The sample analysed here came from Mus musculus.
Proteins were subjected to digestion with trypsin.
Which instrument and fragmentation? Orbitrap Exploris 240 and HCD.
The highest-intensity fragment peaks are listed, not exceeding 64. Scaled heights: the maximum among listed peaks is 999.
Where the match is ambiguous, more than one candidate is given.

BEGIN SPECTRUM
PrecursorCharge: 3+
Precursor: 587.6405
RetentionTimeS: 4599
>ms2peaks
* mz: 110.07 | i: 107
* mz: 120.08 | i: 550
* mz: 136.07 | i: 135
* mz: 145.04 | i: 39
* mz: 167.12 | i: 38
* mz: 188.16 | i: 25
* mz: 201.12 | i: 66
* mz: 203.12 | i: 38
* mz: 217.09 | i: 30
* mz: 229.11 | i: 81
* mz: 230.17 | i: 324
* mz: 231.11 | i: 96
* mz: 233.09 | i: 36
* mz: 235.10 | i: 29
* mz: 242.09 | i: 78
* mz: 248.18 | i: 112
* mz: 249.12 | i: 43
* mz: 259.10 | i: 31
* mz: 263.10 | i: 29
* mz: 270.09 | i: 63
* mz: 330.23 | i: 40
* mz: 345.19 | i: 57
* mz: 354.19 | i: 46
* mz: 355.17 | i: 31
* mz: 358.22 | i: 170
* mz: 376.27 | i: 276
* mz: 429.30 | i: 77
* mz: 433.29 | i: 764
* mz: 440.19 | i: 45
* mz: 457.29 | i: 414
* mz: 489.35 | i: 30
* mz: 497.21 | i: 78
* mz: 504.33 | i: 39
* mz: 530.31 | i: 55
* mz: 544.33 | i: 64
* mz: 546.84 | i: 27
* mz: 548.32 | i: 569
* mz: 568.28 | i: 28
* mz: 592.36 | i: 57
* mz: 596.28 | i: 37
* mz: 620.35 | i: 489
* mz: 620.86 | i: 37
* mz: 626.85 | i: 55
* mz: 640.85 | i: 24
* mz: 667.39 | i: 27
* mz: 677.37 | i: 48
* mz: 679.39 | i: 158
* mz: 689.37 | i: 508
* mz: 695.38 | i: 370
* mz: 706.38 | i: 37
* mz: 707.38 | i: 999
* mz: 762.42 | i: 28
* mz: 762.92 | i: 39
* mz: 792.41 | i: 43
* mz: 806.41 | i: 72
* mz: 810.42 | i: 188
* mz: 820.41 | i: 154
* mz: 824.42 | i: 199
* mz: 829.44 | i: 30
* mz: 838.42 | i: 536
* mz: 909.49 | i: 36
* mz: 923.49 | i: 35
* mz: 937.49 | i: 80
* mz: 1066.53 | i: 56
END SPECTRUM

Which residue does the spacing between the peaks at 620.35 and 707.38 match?
The step is 87.03; serine (S) has residue mass 87.03 and matches it.

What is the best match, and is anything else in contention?
[TMT6plex]-GAVYSMVEFN[Deamidated]GK[TMT6plex]
Reliability: 99%

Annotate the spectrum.
imm(F) at 120.08, imm(Y) at 136.07, int. VE-CO at 201.12, int. VE at 229.11, cleaved tag at 230.17, int. FN[Deamidated]-CO at 235.10, int. FN[Deamidated] at 263.10, a(2) at 330.23, b(2) at 358.22, y(1) at 376.27, a(3) at 429.30, y(2) at 433.29, b(3) at 457.29, y(3)-H2O at 530.31, y(3) at 548.32, a(4) at 592.36, b(4) at 620.35, y(4)-H2O at 677.37, a(5) at 679.39, b(5)-H2O at 689.37, y(4) at 695.38, b(5) at 707.38, y(5)-H2O at 806.41, a(6) at 810.42, b(6)-H2O at 820.41, y(5) at 824.42, b(6) at 838.42, a(7) at 909.49, y(6) at 923.49, b(7) at 937.49, b(8) at 1066.53